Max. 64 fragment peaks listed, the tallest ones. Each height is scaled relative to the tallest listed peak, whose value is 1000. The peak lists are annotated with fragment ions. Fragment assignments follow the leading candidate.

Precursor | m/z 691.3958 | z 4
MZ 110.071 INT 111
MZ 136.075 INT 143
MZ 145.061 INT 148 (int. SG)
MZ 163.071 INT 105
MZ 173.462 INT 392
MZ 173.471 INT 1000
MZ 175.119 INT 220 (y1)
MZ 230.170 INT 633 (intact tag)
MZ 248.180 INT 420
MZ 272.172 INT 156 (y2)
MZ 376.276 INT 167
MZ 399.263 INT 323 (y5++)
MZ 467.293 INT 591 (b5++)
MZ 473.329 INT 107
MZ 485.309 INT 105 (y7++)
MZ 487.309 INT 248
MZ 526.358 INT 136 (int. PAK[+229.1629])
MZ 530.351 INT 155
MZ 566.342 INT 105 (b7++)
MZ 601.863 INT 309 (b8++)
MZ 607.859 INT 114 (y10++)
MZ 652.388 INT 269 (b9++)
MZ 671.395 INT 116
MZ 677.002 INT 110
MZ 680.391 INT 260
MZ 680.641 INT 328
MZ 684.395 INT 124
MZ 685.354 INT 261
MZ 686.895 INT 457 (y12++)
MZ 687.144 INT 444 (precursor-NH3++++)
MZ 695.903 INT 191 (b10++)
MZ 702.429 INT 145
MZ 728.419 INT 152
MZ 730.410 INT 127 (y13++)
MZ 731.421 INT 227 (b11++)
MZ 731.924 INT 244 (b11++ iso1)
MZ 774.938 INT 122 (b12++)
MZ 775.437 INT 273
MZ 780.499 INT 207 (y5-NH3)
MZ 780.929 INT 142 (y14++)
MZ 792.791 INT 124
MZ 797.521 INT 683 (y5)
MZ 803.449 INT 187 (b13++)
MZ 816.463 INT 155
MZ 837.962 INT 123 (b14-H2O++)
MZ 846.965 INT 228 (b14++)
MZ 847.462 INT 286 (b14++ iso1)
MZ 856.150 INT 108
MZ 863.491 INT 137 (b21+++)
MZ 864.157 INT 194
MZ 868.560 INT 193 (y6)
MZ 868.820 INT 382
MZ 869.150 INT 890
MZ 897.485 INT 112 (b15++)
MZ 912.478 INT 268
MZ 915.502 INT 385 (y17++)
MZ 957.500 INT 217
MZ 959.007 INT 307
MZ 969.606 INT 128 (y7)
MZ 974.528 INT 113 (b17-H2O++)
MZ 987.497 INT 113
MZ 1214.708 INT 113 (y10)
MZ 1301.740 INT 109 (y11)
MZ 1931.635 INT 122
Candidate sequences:
1) [+229.1629]-SASTK[+229.1629]PTATSASGSTTAPAK[+229.1629]PR (almost certain)
Error: -0.1 ppm
Cleavages seen: 14 of 21
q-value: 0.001
Protein match: C3H1-type domain-containing protein (CTHT_0062660, G0SE68)
Residues: 889-910
Observed mass: 2761.554 Da

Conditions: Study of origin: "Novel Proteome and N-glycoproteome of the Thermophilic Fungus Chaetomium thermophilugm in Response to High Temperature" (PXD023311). The sample was taken from Thermochaetoides thermophila. The sample: strain: CGMCC 3.17990; material: mycelium; medium: CCM medium; time: 3 days growth; temperature: 30, 50 and 55 °C mixed in one TMT set; fraction: 2. The protease used was trypsin. Spectra from Q Exactive Plus, fragmentation method HCD.